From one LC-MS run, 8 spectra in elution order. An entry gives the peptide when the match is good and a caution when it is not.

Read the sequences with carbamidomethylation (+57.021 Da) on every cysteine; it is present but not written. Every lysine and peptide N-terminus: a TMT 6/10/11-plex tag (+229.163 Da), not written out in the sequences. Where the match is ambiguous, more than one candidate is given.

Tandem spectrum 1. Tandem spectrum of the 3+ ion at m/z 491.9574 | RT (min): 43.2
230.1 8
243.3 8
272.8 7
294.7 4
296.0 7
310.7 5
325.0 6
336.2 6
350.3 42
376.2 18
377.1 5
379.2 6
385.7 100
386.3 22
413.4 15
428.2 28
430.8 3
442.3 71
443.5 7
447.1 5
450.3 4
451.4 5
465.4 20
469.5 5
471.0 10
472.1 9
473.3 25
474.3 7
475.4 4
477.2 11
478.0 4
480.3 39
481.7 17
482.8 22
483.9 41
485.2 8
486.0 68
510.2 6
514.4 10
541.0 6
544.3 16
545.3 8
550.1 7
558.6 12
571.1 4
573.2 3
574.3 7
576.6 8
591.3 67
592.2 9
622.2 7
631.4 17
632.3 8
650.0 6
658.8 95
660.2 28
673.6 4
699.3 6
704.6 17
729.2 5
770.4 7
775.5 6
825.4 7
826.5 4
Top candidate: FHGQALTNK (confidence 0.99)
Theoretical neutral mass: 1472.8505 Da | Error: -0.1 ppm | Organism: Homo sapiens
Peak assignments: 350.3 [b(4)^2+] | 376.2 [y(1)] | 385.7 [b(5)^2+] | 442.3 [b(6)^2+] | 473.3 [y(2)-NH3] | 474.3 [y(2)-NH3 13C] | 483.9 [b(7)-H2O^2+] | 486.0 [prec-H2O^3+] | 514.4 [b(2)] | 591.3 [y(3)] | 592.2 [y(3) 13C] | 699.3 [b(4)] | 704.6 [y(4)] | 770.4 [b(5)] | 775.5 [y(5)]

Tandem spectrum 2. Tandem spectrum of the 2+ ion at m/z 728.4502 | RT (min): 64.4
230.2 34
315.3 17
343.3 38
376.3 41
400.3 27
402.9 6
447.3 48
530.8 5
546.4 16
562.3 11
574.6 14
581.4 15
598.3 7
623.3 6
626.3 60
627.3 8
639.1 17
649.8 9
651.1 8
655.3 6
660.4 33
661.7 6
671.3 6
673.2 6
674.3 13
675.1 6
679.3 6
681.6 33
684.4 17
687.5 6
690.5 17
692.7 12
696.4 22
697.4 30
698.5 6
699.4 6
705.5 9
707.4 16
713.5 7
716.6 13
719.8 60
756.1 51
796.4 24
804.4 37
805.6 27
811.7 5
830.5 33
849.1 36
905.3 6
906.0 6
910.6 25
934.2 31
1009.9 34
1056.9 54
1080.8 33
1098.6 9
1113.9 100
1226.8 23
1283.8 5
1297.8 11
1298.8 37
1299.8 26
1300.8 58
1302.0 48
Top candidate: LGPEVANVAK (confidence 0.99)
Theoretical neutral mass: 1454.8863 Da | Error: -0.3 ppm | Organism: Homo sapiens
Peak assignments: 315.3 [a(1)] | 343.3 [b(1)] | 376.3 [y(1)] | 400.3 [b(2)] | 447.3 [y(2)] | 546.4 [y(3)] | 598.3 [a(4)] | 626.3 [b(4)] | 627.3 [b(4) 13C] | 660.4 [y(4)] | 707.4 [b(5)-H2O] | 713.5 [y(5)-H2O] | 719.8 [prec-H2O^2+] | 796.4 [b(6)] | 830.5 [y(6)] | 910.6 [b(7)] | 1056.9 [y(8)] | 1080.8 [b(9)] | 1113.9 [y(9)]

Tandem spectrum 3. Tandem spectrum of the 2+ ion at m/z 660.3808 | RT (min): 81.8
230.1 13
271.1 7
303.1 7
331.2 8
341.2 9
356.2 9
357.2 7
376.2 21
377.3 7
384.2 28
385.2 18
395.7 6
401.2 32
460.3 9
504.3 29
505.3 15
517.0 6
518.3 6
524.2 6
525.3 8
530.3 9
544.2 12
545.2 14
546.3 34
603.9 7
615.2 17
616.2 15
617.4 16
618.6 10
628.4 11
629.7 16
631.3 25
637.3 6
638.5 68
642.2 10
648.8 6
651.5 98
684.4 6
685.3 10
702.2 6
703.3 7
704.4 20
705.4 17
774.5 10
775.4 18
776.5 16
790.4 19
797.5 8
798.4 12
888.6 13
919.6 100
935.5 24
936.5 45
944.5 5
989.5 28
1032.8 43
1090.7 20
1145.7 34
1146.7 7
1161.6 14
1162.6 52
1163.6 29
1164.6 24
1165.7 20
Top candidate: TTNIMEILR (confidence 0.99)
Theoretical neutral mass: 1318.7482 Da | Error: -0.8 ppm | Organism: Homo sapiens
Peak assignments: 271.1 [y(2)-NH3] | 303.1 [a(1)] | 331.2 [b(1)] | 401.2 [y(3)] | 518.3 [a(3)] | 530.3 [y(4)] | 546.3 [b(3)] | 651.5 [prec-H2O^2+] | 774.5 [y(6)] | 790.4 [b(5)] | 888.6 [y(7)] | 919.6 [b(6)] | 989.5 [y(8)] | 1145.7 [b(8)] | 1146.7 [b(8) 13C]

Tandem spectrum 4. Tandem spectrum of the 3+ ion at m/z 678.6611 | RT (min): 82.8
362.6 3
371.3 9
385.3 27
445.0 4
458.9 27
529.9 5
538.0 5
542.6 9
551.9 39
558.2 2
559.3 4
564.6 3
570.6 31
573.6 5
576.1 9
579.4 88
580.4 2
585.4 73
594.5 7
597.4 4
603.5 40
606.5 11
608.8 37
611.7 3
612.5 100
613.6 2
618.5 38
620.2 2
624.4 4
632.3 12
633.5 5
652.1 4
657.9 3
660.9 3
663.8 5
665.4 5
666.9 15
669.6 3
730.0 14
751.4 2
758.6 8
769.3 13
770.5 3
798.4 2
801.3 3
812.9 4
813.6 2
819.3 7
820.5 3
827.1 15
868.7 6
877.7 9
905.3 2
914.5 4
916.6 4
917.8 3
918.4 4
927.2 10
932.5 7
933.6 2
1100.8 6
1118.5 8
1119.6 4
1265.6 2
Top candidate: TWDHFWLNEGHTVY (confidence 0.99)
Theoretical neutral mass: 2032.9635 Da | Error: -1.0 ppm | Organism: Homo sapiens
Peak assignments: 385.3 [b(4)^2+] | 458.9 [b(5)^2+] | 551.9 [b(6)^2+ or b(11)^3+] | 558.2 [y(5)-H2O] | 576.1 [y(5)] | 585.4 [b(12)^3+] | 608.8 [b(7)^2+] | 618.5 [b(13)^3+] | 632.3 [b(3)] | 633.5 [b(3) 13C] | 665.4 [b(8)^2+] | 730.0 [b(9)^2+] | 751.4 [b(4)-H2O] | 769.3 [b(4)] | 770.5 [b(4) 13C] | 801.3 [y(7)-H2O] | 819.3 [y(7)] | 820.5 [y(7) 13C] | 827.1 [b(11)^2+] | 877.7 [b(12)^2+] | 914.5 [y(8)-H2O] | 927.2 [b(13)^2+] | 932.5 [y(8)] | 933.6 [y(8) 13C] | 1118.5 [y(9)] | 1119.6 [y(9) 13C] | 1265.6 [y(10)]

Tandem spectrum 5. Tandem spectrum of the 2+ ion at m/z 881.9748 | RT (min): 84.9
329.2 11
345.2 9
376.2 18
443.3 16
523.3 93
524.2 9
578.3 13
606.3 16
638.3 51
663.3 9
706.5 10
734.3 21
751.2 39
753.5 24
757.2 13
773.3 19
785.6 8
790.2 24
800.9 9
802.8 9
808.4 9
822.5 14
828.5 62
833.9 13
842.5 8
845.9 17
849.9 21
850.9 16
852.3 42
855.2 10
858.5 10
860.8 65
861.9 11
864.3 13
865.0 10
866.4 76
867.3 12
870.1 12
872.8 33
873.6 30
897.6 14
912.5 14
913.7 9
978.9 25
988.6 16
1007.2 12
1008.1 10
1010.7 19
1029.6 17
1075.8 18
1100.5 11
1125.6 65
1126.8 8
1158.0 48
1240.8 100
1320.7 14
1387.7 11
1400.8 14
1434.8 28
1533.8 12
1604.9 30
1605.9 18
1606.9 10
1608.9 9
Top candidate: VNYGAYIN[Deamidated]DFK (confidence 0.99)
Theoretical neutral mass: 1761.9343 Da | Error: +0.4 ppm | Organism: Homo sapiens
Peak assignments: 329.2 [b(1)] | 376.2 [y(1)] | 443.3 [b(2)] | 523.3 [y(2)] | 524.2 [y(2) 13C] | 578.3 [a(3)] | 606.3 [b(3)] | 638.3 [y(3)] | 663.3 [b(4)] | 734.3 [b(5)] | 753.5 [y(4)] | 866.4 [y(5)] | 867.3 [y(5) 13C] | 872.8 [prec-H2O^2+] | 897.6 [b(6)] | 1010.7 [b(7)] | 1029.6 [y(6)] | 1100.5 [y(7)] | 1125.6 [b(8)] | 1126.8 [b(8) 13C] | 1158.0 [y(8)] | 1240.8 [b(9)] | 1320.7 [y(9)] | 1387.7 [b(10)] | 1434.8 [y(10)]

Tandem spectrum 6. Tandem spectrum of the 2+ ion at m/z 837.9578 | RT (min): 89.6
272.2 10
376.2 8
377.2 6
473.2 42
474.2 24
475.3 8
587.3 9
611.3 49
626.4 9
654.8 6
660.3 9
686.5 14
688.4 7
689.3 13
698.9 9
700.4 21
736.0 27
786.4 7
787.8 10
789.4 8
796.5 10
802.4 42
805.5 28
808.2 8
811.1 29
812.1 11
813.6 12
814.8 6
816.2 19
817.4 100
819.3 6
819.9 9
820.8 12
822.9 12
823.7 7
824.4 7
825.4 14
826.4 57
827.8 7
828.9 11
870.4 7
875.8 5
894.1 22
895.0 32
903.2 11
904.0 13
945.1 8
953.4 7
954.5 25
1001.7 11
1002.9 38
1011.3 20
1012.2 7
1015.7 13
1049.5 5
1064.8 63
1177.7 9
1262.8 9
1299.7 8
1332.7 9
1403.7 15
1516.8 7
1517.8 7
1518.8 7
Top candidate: IGLLYCDLPEPR (confidence 0.60) / something unlisted (confidence 0.40)
Peak assignments: 272.2 [y(2)] | 611.3 [y(5)] | 626.4 [b(4)] | 789.4 [b(5)] | 828.9 [prec-H2O^2+] | 1049.5 [y(8)] | 1064.8 [b(7)] | 1177.7 [b(8)] | 1332.7 [y(11)] | 1403.7 [b(10)]

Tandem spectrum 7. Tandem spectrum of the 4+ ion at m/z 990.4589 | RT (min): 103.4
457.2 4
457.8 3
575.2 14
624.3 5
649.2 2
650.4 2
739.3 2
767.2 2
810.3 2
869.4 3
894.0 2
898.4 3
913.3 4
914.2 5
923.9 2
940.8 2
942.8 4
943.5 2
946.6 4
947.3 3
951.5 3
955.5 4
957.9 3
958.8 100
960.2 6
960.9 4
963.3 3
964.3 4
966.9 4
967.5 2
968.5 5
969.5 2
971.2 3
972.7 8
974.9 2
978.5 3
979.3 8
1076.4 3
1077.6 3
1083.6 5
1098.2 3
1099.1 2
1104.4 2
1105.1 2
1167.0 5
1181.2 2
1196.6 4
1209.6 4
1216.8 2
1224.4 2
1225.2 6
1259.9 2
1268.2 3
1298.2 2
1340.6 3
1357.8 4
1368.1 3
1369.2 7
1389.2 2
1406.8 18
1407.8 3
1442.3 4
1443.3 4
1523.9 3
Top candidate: AVSALGNAYFGSGSGPITLDDVECSGTESTLWQCR plus an aluminium ion in place of three protons (+23.958 Da), site not determined (confidence 0.30) / something unlisted (confidence 0.70)
Peak assignments: 649.2 [y(4)] | 1268.2 [y(22)^2+] | 1406.8 [b(13)-H2O] | 1442.3 [y(26)^2+]

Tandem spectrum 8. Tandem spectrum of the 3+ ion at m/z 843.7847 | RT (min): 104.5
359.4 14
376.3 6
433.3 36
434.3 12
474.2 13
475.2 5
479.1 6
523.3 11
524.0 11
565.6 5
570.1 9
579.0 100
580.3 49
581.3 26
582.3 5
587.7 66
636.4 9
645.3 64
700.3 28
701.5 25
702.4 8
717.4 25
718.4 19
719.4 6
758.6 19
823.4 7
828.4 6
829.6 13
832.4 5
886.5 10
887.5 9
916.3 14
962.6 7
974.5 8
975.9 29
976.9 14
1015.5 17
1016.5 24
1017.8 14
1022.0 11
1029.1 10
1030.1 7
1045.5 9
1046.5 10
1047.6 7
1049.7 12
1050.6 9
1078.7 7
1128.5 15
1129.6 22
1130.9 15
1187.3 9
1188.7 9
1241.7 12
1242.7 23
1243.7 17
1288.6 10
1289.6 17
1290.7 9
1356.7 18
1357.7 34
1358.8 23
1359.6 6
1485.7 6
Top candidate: EDLIWELLN[Deamidated]QAQEHFGK (confidence 0.90) / EDLIWELLNQ[Deamidated]AQEHFGK (confidence 0.05)
These differ only in where the modification sits.
Theoretical neutral mass: 2528.3317 Da | Error: +0.2 ppm | Organism: Homo sapiens
Peak assignments (top candidate): 359.4 [y(4)^2+] | 376.3 [y(1)] | 433.3 [y(2)] | 434.3 [y(2) 13C] | 474.2 [b(2)] | 475.2 [b(2) 13C] | 523.3 [y(7)^2+] | 580.3 [y(3)] | 587.7 [y(8)^2+] | 645.3 [y(9)^2+] | 700.3 [b(4)] | 717.4 [y(4)] | 828.4 [y(5)-H2O] | 886.5 [b(5)] | 974.5 [y(6)] | 975.9 [b(14)^2+] | 1015.5 [b(6)] | 1045.5 [y(7)] | 1128.5 [b(7)] | 1241.7 [b(8)] | 1288.6 [y(9)] | 1356.7 [b(9)]

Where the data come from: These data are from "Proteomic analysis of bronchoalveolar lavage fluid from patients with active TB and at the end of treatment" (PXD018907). The sample was obtained from Homo sapiens. Exploratory study of the host proteome in bronchoalveolar lavage fluid supernatant from tuberculosis patients, comparing active pretreatment TB cases with clinically cured patients at the end of standard 6-month therapy (one of whom later relapsed). All ten patient samples were multiplexed in a single TMT 10-plex set and fractionated into 10 fractions before LC-MS. Sample details: material: bronchoalveolar lavage fluid supernatant; mixed groups: active TB pretreatment and end of treatment in one TMT set; extract: albumin and IgG depleted, C18 StageTip fractionated peptides; fraction: fraction 6. Peptides were produced with trypsin as the protease. Run on Orbitrap Fusion Lumos, fragmented with CID. MS2 resolution: low (0.5 m/z tolerance).